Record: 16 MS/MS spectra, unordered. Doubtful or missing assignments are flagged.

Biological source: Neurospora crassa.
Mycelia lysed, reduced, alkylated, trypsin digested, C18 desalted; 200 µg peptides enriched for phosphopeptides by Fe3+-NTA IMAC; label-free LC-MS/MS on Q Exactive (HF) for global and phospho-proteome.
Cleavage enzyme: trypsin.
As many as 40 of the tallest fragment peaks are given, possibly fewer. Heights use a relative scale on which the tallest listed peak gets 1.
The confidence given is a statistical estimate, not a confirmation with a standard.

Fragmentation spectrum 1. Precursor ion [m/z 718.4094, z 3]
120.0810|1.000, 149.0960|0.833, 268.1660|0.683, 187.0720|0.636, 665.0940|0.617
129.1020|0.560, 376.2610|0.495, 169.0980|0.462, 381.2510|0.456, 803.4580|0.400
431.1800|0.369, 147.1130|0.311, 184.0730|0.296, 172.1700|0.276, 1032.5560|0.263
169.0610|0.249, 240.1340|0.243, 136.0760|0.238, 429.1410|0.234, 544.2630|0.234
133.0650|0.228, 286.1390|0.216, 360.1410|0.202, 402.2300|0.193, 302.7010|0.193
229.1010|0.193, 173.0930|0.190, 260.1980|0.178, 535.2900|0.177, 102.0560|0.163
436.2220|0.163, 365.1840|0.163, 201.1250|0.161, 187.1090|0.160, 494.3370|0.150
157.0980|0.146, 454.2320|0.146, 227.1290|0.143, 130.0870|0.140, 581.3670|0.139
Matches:
- EGVPAVLISVGVGATPMMAILK, very likely, 90%
Elemental formula: C97H169N23O27S2 | Bond coverage: 7 of 21
Peak assignments:
  268.1660 VPA internal
  187.0720 b2
  129.1020 y1-H2O
  381.2510 PAVL internal
  803.4580 y7
  431.1800 PMMA internal
  147.1130 y1
  1032.5560 y10
  169.0610 b2-H2O
  544.2630 PMMAI internal
  286.1390 b3
  360.1410 PMM internal
  402.2300 y7 2+
  260.1980 y2
  535.2900 b6-H2O
  102.0560 a1
  436.2220 b5-H2O
  365.1840 b4-H2O
  494.3370 PAVLI internal
  454.2320 b5
  130.0870 y1-NH3
  581.3670 PAVLIS internal

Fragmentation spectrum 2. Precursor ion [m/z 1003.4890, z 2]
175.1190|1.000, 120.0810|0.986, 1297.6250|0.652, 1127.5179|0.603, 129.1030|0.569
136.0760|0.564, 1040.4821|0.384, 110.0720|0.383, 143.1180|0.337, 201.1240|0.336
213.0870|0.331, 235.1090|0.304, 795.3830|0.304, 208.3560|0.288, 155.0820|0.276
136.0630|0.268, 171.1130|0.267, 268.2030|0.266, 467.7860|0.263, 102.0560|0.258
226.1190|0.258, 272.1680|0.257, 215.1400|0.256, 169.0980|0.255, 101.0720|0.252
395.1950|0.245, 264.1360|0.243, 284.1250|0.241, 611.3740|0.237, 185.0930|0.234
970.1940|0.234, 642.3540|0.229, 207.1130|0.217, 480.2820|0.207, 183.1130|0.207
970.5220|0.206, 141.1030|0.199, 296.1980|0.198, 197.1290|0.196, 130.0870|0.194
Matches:
- LSITT[+79.9663]LGLSGTSPSASFMR, toss-up, 50%
- LSIT[+79.9663]TLGLSGTSPSASFMR, long shot, 35%
- anything else, long shot, 15%
The doubt is over which residue is modified.
Peak assignments for the leading candidate:
  175.1190 y1
  120.0810 imm(F)
  1297.6250 y13
  1127.5179 y11
  1040.4821 y10
  201.1240 b2
  795.3830 y7
  611.3740 b6-H3PO4
  183.1130 b2-H2O
  296.1980 b3-H2O

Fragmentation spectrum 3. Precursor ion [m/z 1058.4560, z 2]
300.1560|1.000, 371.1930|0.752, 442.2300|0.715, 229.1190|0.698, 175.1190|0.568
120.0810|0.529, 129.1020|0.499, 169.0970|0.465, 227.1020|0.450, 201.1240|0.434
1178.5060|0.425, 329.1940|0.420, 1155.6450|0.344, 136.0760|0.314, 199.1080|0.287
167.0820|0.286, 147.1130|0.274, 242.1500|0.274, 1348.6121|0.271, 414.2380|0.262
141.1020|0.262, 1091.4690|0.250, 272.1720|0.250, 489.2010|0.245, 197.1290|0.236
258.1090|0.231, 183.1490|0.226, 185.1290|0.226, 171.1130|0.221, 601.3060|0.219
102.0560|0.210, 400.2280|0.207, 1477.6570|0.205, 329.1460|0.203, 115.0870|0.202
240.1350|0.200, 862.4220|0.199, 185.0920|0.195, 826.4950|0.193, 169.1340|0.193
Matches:
- DLAAAVEGLSC[+57.0215]S[+79.9663]FNSNAGPR, very likely, 85%
- DLAAAVEGLS[+79.9663]C[+57.0215]SFNSNAGPR, long shot, 5%
The doubt is over which residue is modified.
Elemental formula: C84H135N26O34PS | Bond coverage: 10 of 19
Peak assignments for the leading candidate:
  300.1560 b3
  371.1930 b4
  442.2300 b5
  229.1190 b2
  175.1190 y1
  120.0810 imm(F)
  201.1240 a2
  1178.5060 y11-H3PO4
  329.1940 y3
  242.1500 AAV internal
  1348.6121 y13-H3PO4
  414.2380 a5
  1091.4690 y10-H3PO4
  272.1720 y2
  185.1290 LA internal
  171.1130 AV internal
  601.3060 y6
  102.0560 imm(E)
  400.2280 y4
  1477.6570 y14-H3PO4
  862.4220 y8

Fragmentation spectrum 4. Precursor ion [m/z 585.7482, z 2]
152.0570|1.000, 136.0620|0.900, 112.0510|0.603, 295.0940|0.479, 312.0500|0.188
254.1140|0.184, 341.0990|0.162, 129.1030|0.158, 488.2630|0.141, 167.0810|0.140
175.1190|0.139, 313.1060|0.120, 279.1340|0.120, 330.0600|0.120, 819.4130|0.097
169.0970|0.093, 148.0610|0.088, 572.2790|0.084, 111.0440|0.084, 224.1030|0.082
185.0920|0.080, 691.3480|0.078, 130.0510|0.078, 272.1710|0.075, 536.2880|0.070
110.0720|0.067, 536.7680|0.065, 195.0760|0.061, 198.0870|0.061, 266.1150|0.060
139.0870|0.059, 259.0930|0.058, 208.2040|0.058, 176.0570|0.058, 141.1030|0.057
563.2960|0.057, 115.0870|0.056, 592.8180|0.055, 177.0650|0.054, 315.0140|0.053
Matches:
- S[+79.9663]PSQQQRPY, likely, 70%
- SPS[+79.9663]QQQRPY, long shot, 20%
The doubt is over which residue is modified.
Peak assignments for the leading candidate:
  254.1140 b3-H3PO4
  167.0810 b2-H3PO4
  279.1340 y2
  819.4130 y6
  691.3480 y5
  536.7680 precursor-H3PO4 2+
  563.2960 y4

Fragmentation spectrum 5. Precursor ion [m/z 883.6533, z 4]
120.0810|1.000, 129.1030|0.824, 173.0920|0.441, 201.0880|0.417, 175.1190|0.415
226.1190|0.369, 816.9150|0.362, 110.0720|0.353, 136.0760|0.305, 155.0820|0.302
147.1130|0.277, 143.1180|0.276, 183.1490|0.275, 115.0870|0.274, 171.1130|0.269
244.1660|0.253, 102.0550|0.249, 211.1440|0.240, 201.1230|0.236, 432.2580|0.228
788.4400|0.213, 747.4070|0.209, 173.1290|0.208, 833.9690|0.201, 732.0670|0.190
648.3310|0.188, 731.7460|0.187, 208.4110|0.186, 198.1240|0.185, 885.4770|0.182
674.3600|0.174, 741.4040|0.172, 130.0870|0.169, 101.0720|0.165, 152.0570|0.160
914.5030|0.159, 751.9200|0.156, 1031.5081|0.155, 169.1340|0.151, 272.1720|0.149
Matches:
- AESTDSQSRS[+79.9663]PMLGISGDPQGELDEALEEFKK, long shot, 30%
- AESTDS[+79.9663]QSRSPMLGISGDPQGELDEALEEFKK, long shot, 10%
- AESTDSQS[+79.9663]RSPMLGISGDPQGELDEALEEFKK, long shot, 5%
- AES[+79.9663]TDSQSRSPMLGISGDPQGELDEALEEFKK, long shot, 5%
- anything else, toss-up, 50%
The doubt is over which residue is modified.
Peak assignments for the leading candidate:
  120.0810 imm(F)
  129.1030 y1-H2O
  173.0920 a2
  201.0880 b2
  816.9150 y14 2+
  147.1130 y1
  102.0550 imm(E)
  130.0870 y1-NH3
  101.0720 imm(Q)
  1031.5081 y19 2+

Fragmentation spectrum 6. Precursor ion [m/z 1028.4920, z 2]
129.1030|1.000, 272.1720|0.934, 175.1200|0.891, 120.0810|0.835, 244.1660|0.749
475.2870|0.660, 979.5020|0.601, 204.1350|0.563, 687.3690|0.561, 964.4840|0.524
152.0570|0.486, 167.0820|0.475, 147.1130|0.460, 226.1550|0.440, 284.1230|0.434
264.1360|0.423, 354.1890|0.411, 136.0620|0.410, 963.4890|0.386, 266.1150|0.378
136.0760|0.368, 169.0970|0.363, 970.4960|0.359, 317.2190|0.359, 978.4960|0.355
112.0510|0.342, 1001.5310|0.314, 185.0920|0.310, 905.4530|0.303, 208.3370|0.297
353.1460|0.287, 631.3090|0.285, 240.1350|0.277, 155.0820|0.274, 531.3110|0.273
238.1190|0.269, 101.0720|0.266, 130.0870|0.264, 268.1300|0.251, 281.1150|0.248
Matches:
- RNTASSVATLS[+79.9663]SNPDGTLGK, long shot, 30%
- RNTASSVATLSS[+79.9663]NPDGTLGK, long shot, 30%
- RNTASS[+79.9663]VATLSSNPDGTLGK, long shot, 10%
- RNT[+79.9663]ASSVATLSSNPDGTLGK, long shot, 10%
- anything else, long shot, 20%
The doubt is over which residue is modified.
Peak assignments for the leading candidate:
  129.1030 y1-H2O
  475.2870 y5
  979.5020 precursor-H3PO4 2+
  204.1350 y2
  687.3690 y7
  147.1130 y1
  354.1890 b3-H2O
  317.2190 y3
  1001.5310 b10
  130.0870 y1-NH3

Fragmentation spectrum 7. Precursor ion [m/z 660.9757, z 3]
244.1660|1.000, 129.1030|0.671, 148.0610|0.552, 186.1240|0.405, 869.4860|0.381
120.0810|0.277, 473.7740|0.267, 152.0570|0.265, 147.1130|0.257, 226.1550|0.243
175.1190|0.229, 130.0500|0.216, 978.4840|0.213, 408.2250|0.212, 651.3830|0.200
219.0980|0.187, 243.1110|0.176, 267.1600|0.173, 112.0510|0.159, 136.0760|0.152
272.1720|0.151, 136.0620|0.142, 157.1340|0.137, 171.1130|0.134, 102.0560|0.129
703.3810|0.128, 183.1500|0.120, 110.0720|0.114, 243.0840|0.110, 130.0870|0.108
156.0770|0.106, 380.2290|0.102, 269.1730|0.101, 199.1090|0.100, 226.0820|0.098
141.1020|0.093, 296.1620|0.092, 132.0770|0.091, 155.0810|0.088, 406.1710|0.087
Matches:
- NQYTFDS[+79.9663]VPPTPGPGVPK, likely, 70%
- NQYT[+79.9663]FDSVPPTPGPGVPK, long shot, 15%
- NQYTFDSVPPT[+79.9663]PGPGVPK, long shot, 5%
The doubt is over which residue is modified.
Peak assignments for the leading candidate:
  244.1660 y2
  129.1030 y1-H2O
  120.0810 imm(F)
  473.7740 y10 2+
  147.1130 y1
  226.1550 y2-H2O
  408.2250 PGPGV internal
  651.3830 y7
  243.1110 b2
  136.0760 imm(Y)
  130.0870 y1-NH3
  226.0820 b2-NH3
  296.1620 PPT internal
  406.1710 b3

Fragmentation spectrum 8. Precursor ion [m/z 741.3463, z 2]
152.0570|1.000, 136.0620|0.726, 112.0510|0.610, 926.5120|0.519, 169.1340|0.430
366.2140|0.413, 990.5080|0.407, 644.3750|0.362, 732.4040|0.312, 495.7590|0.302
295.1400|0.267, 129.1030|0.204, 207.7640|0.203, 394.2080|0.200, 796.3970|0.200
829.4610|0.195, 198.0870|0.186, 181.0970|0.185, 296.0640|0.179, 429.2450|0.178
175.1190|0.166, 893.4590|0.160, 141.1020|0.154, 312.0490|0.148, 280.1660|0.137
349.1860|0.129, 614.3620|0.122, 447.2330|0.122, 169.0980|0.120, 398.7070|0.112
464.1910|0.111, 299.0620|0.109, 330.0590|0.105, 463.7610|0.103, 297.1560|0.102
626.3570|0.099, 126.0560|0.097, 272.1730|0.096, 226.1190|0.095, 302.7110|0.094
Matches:
- NT[+79.9663]PVPPPPM[+15.9949]GGPPK, very likely, 90%
Elemental formula: C63H101N16O21PS | Bond coverage: 4 of 13
Peak assignments:
  926.5120 y10-CH4SO
  990.5080 y10
  732.4040 y8-CH4SO
  495.7590 y10 2+
  295.1400 b3-H3PO4
  129.1030 y1-H2O
  394.2080 b4-H3PO4
  796.3970 y8
  829.4610 y9-CH4SO
  198.0870 b2-H3PO4
  296.0640 b2
  893.4590 y9
  447.2330 y9 2+
  398.7070 y8 2+
  463.7610 y10-CH4SO 2+

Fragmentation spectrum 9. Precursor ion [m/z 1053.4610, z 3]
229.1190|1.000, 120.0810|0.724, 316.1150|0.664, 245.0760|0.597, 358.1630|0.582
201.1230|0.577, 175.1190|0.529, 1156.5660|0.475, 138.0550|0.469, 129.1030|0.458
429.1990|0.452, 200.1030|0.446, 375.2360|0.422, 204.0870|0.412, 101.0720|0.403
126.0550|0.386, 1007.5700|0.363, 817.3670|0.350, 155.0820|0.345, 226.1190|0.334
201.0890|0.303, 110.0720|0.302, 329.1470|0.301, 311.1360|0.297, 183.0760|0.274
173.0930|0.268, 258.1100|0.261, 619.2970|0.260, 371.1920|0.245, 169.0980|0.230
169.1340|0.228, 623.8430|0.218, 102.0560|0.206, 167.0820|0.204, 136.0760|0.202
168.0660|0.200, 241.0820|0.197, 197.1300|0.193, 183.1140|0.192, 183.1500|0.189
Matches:
- LDEAQELADEAESLAM[+15.9949]ATPNKS[+79.9663]EEDLSR, very likely, 90%
Elemental formula: C125H205N34O57PS | Bond coverage: 5 of 27
Peak assignments:
  229.1190 b2
  316.1150 DEA internal
  358.1630 b3
  201.1230 a2
  175.1190 y1
  1156.5660 y10-H3PO4
  429.1990 b4
  375.2360 y3
  101.0720 imm(Q)
  817.3670 y7-H3PO4
  329.1470 EAQ internal
  311.1360 EAQ-H2O internal
  371.1920 QEL internal
  102.0560 imm(E)

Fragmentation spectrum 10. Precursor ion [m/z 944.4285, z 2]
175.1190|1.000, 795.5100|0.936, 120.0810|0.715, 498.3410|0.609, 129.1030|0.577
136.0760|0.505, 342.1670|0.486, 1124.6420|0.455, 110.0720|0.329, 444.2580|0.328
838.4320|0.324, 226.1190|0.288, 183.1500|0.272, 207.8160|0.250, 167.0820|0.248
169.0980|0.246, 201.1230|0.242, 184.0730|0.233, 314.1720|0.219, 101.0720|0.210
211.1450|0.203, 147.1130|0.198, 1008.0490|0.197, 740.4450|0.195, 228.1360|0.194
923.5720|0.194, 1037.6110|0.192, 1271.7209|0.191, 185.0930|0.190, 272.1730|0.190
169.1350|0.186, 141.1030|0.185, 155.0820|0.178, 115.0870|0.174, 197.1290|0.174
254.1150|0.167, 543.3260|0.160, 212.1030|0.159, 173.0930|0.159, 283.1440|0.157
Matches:
- GNS[+79.9663]DYFSNQPSLPLIR, likely, 75%
- GNSDY[+79.9663]FSNQPSLPLIR, long shot, 10%
The doubt is over which residue is modified.
Peak assignments for the leading candidate:
  175.1190 y1
  795.5100 y7
  120.0810 imm(F)
  498.3410 y4
  136.0760 imm(Y)
  1124.6420 y10
  101.0720 imm(Q)
  923.5720 y8
  1037.6110 y9
  1271.7209 y11

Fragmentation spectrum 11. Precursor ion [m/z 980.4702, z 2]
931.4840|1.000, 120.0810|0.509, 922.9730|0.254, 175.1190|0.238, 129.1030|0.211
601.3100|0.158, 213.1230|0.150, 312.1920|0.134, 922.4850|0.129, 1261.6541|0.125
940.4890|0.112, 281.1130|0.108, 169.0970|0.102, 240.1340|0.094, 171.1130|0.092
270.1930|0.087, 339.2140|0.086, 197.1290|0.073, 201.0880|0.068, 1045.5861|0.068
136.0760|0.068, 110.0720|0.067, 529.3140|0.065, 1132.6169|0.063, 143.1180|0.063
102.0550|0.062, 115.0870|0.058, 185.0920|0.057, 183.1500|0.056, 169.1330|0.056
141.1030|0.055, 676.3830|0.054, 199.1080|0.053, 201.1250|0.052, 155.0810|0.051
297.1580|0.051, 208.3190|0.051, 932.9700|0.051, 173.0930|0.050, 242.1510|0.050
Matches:
- RLS[+79.9663]FDESPYAVGAAAGIR, very likely, 90%
Elemental formula: C83H131N24O29P | Bond coverage: 5 of 17
Peak assignments:
  931.4840 precursor-H3PO4 2+
  120.0810 imm(F)
  175.1190 y1
  601.3100 b5-H3PO4
  1261.6541 y13
  171.1130 AV internal
  270.1930 b2
  339.2140 b3-H3PO4
  1045.5861 y11
  136.0760 imm(Y)
  1132.6169 y12
  143.1180 AV-CO internal
  102.0550 imm(E)
  185.0920 SP internal
  242.1510 AGI internal

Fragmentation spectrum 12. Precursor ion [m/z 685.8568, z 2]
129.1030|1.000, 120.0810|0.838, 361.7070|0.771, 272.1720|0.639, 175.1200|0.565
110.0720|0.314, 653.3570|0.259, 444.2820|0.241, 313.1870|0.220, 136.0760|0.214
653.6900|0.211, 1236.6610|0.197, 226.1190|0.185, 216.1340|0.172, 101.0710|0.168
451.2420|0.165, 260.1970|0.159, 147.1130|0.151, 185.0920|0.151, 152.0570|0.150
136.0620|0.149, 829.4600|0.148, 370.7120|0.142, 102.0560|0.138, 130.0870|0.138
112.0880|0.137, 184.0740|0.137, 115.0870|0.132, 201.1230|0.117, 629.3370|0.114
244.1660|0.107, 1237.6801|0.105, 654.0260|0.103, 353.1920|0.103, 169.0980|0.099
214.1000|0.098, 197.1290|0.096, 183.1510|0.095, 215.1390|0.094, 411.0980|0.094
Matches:
- KGNS[+79.9663]FITVPSKL, likely, 70%
- KGNSFIT[+79.9663]VPSKL, long shot, 20%
The doubt is over which residue is modified.
Peak assignments for the leading candidate:
  120.0810 imm(F)
  272.1720 a3
  444.2820 y4
  313.1870 PSK internal
  260.1970 y2
  829.4600 b8-H3PO4
  629.3370 b6-H3PO4
  169.0980 b2-NH3

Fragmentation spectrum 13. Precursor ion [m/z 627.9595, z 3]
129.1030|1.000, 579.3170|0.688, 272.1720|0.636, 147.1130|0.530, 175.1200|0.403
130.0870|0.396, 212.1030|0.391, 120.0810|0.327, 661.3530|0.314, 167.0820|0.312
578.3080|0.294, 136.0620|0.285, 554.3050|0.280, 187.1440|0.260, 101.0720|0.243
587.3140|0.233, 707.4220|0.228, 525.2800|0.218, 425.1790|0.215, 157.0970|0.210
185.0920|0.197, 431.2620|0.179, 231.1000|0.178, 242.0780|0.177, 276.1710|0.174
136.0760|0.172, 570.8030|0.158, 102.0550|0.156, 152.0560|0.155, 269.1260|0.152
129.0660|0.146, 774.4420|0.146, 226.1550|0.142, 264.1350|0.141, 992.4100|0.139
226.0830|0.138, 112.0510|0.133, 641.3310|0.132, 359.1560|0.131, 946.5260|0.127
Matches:
- S[+79.9663]SSQAPNPSTALTEGNLK, long shot, 30%
- SSSQAPNPS[+79.9663]TALTEGNLK, long shot, 20%
- SS[+79.9663]SQAPNPSTALTEGNLK, long shot, 20%
- SSS[+79.9663]QAPNPSTALTEGNLK, long shot, 15%
- anything else, long shot, 15%
The doubt is over which residue is modified.
Peak assignments for the leading candidate:
  129.1030 y1-H2O
  147.1130 y1
  130.0870 y1-NH3
  661.3530 y6
  101.0720 imm(Q)
  431.2620 y4
  102.0550 imm(E)
  774.4420 y7
  946.5260 y9

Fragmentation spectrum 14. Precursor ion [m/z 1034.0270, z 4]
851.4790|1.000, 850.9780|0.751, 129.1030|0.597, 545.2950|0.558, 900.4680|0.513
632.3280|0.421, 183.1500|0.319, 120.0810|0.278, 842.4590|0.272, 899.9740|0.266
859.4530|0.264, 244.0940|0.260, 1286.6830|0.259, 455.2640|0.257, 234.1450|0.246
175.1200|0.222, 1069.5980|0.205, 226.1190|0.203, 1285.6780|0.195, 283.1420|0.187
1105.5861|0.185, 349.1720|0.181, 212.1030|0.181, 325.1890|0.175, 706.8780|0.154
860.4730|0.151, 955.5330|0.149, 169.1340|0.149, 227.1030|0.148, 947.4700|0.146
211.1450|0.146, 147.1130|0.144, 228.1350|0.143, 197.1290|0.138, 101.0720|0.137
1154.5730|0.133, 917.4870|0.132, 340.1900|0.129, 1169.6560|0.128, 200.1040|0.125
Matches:
- KLEAATNNLTLNEAQTLPPSPHETGVVAS[+79.9663]PINISPVDSK, likely, 70%
- KLEAATNNLTLNEAQTLPPS[+79.9663]PHETGVVASPINISPVDSK, long shot, 15%
- anything else, long shot, 15%
The doubt is over which residue is modified.
Peak assignments for the leading candidate:
  129.1030 y1-H2O
  545.2950 y5
  632.3280 y6
  859.4530 y8
  234.1450 y2
  1069.5980 y10
  1105.5861 y22-H3PO4 2+
  349.1720 y3
  325.1890 PIN internal
  706.8780 b13 2+
  955.5330 b9
  147.1130 y1
  101.0720 imm(Q)
  1154.5730 y22 2+
  1169.6560 b11

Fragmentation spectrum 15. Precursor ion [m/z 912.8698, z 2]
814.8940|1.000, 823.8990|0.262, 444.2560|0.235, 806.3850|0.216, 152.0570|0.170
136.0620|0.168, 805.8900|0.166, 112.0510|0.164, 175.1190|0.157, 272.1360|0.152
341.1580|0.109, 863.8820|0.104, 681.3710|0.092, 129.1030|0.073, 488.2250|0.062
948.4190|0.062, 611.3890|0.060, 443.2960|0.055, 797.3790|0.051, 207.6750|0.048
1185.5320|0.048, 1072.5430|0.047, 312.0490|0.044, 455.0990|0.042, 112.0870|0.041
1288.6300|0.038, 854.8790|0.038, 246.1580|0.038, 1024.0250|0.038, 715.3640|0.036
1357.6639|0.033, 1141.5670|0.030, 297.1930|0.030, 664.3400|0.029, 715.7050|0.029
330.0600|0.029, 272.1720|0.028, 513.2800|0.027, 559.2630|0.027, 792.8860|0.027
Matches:
- RDS[+79.9663]FASSTNPAS[+79.9663]PTAR, near certain, 98%
Elemental formula: C68H111N23O32P2 | Bond coverage: 4 of 15
Peak assignments:
  444.2560 y4
  175.1190 y1
  272.1360 b2
  341.1580 b3-H3PO4
  863.8820 precursor-H3PO4 2+
  681.3710 y7-H3PO4
  488.2250 b4-H3PO4
  948.4190 b9-H3PO4
  112.0870 imm(R-NH3)
  1288.6300 y13-H3PO4
  246.1580 y2
  1141.5670 y12-H3PO4
  513.2800 y5-H3PO4
  559.2630 b5-H3PO4

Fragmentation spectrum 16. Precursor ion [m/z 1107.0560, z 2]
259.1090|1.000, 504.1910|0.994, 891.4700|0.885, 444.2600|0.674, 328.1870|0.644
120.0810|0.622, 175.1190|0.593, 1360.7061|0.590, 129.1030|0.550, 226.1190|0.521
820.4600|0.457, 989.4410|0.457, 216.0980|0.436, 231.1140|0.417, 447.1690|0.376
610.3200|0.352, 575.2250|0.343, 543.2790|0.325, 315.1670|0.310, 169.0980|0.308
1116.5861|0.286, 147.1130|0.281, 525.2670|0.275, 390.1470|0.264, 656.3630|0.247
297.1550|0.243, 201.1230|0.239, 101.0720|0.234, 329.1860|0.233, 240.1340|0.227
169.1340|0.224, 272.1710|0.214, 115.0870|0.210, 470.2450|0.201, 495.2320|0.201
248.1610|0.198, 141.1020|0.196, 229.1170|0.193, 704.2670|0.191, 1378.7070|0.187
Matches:
- VLDLSQVPFPQPPPSS[+79.9663]PTAR, likely, 75%
- VLDLSQVPFPQPPPS[+79.9663]SPTAR, long shot, 15%
The doubt is over which residue is modified.
Peak assignments for the leading candidate:
  891.4700 y9-H3PO4
  444.2600 y4
  328.1870 b3
  120.0810 imm(F)
  175.1190 y1
  1360.7061 y13-H3PO4
  989.4410 y9
  315.1670 SQV internal
  1116.5861 y11-H3PO4
  656.3630 b6
  297.1550 SQV-H2O internal
  101.0720 imm(Q)